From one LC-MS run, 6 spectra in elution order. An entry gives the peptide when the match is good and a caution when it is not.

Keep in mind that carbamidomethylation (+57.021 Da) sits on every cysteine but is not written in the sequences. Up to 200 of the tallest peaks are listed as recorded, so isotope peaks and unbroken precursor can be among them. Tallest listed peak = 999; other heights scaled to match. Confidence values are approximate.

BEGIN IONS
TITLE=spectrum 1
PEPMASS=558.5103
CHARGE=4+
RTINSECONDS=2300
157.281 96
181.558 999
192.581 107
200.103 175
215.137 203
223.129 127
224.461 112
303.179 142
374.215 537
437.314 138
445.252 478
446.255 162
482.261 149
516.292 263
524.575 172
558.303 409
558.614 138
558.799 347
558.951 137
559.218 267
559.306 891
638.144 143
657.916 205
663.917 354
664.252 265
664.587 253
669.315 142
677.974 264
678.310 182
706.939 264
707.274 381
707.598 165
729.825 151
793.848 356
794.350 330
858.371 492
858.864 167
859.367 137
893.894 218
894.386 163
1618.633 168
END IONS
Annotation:
200.103  b2
223.129  y4++
303.179  y2
374.215  y3
445.252  y4
446.255  y4 iso1
516.292  y5
677.974  y17+++
678.310  y17+++ iso1
793.848  b13++
794.350  b13++ iso1
858.371  b14++
893.894  b15++
Peptide call: AQEEEAKRQEEEEEAAAQR
Conf.: 0.90
Matched intensity: 34%
Bond coverage: 6 of 18
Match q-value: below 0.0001
Neutral mass: 2230.012 Da

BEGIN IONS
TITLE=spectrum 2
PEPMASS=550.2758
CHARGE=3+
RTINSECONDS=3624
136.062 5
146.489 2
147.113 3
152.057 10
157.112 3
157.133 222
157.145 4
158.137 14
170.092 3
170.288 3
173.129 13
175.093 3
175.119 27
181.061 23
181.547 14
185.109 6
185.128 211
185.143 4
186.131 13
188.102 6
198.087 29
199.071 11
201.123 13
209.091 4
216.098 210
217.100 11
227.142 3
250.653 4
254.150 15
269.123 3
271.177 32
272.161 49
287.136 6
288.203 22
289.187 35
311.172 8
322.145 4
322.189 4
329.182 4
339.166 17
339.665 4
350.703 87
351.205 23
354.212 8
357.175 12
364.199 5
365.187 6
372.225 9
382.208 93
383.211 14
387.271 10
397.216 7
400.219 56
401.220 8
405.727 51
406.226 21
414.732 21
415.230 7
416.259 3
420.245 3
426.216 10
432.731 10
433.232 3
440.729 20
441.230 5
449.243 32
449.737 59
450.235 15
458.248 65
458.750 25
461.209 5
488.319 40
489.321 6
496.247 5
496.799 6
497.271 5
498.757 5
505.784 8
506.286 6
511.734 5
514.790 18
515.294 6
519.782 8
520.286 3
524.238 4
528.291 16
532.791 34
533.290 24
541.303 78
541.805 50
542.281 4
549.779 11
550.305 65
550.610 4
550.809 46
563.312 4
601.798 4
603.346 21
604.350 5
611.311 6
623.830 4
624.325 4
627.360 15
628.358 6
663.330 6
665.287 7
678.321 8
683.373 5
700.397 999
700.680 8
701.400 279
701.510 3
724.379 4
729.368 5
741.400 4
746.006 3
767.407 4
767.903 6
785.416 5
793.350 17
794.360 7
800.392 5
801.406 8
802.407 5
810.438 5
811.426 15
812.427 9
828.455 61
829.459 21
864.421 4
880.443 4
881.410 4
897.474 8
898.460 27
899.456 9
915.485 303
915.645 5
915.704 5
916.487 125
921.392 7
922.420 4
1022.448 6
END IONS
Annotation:
175.119  y1
271.177  y2-NH3
288.203  y2
416.259  y3
461.209  y8++
511.734  y9++
528.291  b4
601.798  y11-H2O++
627.360  b5
628.358  b5 iso1
678.321  y5
793.350  y6
794.360  y6 iso1
800.392  y7-CH4SO
1022.448  y9
Peptide call: KNWVVTGADDM(+15.99)QIR
Conf.: 0.90
Matched intensity: 4%
Bond coverage: 8 of 13
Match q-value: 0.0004
Neutral mass: 1647.806 Da
Likely co-fragmented peptide: ALSQPDTVLR (2+, m/z 550.31): b2 185.128, b3 272.161, y3 387.271, b4 400.219, y4 488.319, b5 497.271, y5 603.346, y6 700.397, y7 828.455, y8 915.485

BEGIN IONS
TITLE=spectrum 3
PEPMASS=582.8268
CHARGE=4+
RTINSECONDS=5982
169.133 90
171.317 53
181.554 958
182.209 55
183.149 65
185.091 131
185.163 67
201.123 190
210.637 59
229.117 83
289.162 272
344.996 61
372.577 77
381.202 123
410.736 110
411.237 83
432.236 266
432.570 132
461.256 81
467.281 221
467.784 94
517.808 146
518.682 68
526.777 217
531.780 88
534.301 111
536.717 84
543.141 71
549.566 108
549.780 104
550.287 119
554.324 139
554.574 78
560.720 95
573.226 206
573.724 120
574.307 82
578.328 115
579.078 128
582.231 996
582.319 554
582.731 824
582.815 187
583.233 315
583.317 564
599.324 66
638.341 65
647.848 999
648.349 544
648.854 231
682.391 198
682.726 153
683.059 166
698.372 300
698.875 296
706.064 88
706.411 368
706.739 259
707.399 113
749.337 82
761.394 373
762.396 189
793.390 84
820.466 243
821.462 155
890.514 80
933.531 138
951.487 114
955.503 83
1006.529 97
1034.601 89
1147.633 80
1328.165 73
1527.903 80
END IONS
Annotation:
185.091  a2
201.123  int. LS
289.162  y2
381.202  y6++
410.736  b8++
411.237  b8++ iso1
432.236  y11+++
432.570  y11+++ iso1
467.281  b9++
467.784  b9++ iso1
517.808  b10++
534.301  int. PVLSH
549.780  y9++
578.328  parent-H2O++++
599.324  y10++
647.848  y11++
648.349  y11++ iso1
648.854  y11++ iso2
682.391  y18+++
682.726  y18+++ iso1
683.059  y18+++ iso2
698.372  y12++
698.875  y12++ iso1
706.064  y19+++
707.399  b14-NH3++
761.394  y6
762.396  y6 iso1
820.466  b8
821.462  b8 iso1
1034.601  b10
Peptide call: DPAGRPLLLTPVLSHPIFDNR
Conf.: 0.90
Matched intensity: 43%
Bond coverage: 9 of 20
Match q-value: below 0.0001
Neutral mass: 2327.278 Da

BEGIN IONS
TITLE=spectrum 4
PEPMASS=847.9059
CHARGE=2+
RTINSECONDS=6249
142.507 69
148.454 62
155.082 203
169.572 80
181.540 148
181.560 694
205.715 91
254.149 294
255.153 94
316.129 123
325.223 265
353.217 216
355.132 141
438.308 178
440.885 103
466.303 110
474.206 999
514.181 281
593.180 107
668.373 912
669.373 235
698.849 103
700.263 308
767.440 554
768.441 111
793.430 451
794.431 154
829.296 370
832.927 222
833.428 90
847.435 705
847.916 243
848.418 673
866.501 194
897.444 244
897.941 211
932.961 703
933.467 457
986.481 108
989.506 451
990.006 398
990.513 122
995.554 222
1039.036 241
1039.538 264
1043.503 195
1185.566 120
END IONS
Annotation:
155.082  a2
514.181  b5
668.373  y6
669.373  y6 iso1
700.263  b6
767.440  y7
768.441  y7 iso1
829.296  b7
866.501  y8
995.554  y9
Peptide call: (-17.03)-QASEDWEVVPEPVAR
Conf.: 0.90
Matched intensity: 25%
Bond coverage: 5 of 14
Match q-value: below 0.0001
Neutral mass: 1693.797 Da

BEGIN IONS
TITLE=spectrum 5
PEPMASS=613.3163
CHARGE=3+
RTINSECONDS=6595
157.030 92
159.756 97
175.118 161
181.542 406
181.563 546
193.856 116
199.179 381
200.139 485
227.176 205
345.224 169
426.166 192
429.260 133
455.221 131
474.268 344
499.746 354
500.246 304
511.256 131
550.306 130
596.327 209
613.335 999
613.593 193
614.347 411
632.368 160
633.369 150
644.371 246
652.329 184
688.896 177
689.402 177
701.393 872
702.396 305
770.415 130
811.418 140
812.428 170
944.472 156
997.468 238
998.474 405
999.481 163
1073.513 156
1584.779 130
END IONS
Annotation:
175.118  y1
199.179  a2
227.176  b2
345.224  y3
426.166  int. YDF
474.268  y4
644.371  y6
652.329  b5
701.393  y7
702.396  y7 iso1
812.428  y8-NH3
944.472  y9
1073.513  y10
Peptide call: LIYDFIEDQGGLEAVR
Conf.: 0.99
Matched intensity: 35%
Bond coverage: 9 of 15
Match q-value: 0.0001
Neutral mass: 1836.927 Da

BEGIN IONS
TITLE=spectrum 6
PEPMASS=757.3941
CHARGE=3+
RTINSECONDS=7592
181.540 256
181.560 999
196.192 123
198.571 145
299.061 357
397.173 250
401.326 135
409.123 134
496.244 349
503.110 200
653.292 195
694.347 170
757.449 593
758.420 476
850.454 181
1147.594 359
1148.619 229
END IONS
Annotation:
397.173  b4
496.244  b5
694.347  y6
850.454  y8
1147.594  y11
Peptide call: (-17.03)-QADVVVAEVTQPSLGVGYELGR
Conf.: 0.60
Neutral mass: 2269.160 Da

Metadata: The analysed material came from Mus musculus. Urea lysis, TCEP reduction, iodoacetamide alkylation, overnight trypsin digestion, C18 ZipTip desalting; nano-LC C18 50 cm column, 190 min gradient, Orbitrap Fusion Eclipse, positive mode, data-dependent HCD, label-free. Recorded for this sample: strain: immortalized bone-marrow-derived macrophages (iBMDM); material: cells; genotype: wild type; treatment: Pam3CSK4 priming then transfected Kdo2-lipid A (double stimulation); time: 6 h priming then 24 h transfection. Proteolytic enzyme: trypsin. The experiment used HCD for fragmentation.